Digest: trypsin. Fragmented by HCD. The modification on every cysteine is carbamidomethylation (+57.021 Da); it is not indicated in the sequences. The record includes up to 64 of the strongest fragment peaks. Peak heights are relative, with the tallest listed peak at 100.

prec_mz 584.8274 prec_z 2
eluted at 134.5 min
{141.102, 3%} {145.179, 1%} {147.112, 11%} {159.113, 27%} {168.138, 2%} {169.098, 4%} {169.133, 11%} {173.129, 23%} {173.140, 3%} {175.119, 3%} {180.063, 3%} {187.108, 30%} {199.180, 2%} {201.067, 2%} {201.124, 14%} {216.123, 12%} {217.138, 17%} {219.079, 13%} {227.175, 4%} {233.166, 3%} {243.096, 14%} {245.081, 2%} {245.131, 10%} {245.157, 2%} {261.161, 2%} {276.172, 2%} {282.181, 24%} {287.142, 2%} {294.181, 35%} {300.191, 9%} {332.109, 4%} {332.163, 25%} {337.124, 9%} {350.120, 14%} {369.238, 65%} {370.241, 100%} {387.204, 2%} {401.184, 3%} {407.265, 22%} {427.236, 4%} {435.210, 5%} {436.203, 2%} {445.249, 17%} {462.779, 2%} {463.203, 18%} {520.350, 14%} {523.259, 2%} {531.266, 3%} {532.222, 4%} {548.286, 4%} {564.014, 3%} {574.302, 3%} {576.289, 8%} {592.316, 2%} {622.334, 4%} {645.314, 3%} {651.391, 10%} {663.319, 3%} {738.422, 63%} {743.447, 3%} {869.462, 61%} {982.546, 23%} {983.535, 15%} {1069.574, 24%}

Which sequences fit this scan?
VSIMSMLLFK, probability 0.99

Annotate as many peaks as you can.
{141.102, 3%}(?) {145.179, 1%}(?) {147.112, 11%}(y1) {159.113, 27%}(a2) {168.138, 2%}(?) {169.098, 4%}(b2-H2O) {169.133, 11%}(?) {173.129, 23%}(int SI-CO) {173.140, 3%}(?) {175.119, 3%}(?) {180.063, 3%}(?) {187.108, 30%}(b2) {199.180, 2%}(int LL-CO) {201.067, 2%}(int MS-H2O) {201.124, 14%}(int SI) {216.123, 12%}(?) {217.138, 17%}(int IM-CO) {219.079, 13%}(int MS) {227.175, 4%}(int LL) {233.166, 3%}(int LF-CO) {243.096, 14%}(?) {245.081, 2%}(?) {245.131, 10%}(int IM) {245.157, 2%}(?) {261.161, 2%}(int LF) {276.172, 2%}(y2-H2O) {282.181, 24%}(b3-H2O) {287.142, 2%}(?) {294.181, 35%}(y2) {300.191, 9%}(b3) {332.109, 4%}(int MSM-H2O) {332.163, 25%}(int SIM) {337.124, 9%}(?) {350.120, 14%}(int MSM) {369.238, 65%}(?) {370.241, 100%}(?) {387.204, 2%}(?) {401.184, 3%}(?) {407.265, 22%}(y3) {427.236, 4%}(?) {435.210, 5%}(?) {436.203, 2%}(?) {445.249, 17%}(int SMLL) {462.779, 2%}(?) {463.203, 18%}(int IMSM) {520.350, 14%}(y4) {523.259, 2%}(?) {531.266, 3%}(?) {532.222, 4%}(?) {548.286, 4%}(?) {564.014, 3%}(?) {574.302, 3%}(?) {576.289, 8%}(?) {592.316, 2%}(?) {622.334, 4%}(?) {645.314, 3%}(?) {651.391, 10%}(y5) {663.319, 3%}(?) {738.422, 63%}(y6) {743.447, 3%}(?) {869.462, 61%}(y7) {982.546, 23%}(y8) {983.535, 15%}(?) {1069.574, 24%}(y9)

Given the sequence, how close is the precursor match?
The theoretical value, m/z 584.8271, yields a relative error of +0.6 ppm.

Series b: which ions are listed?
b2 and b3.

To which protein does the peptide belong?
KAP NTPase domain-containing protein (Bd0194, Q6MR98, Bdellovibrio bacteriovorus), residues 612 to 621.

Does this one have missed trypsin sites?
Zero.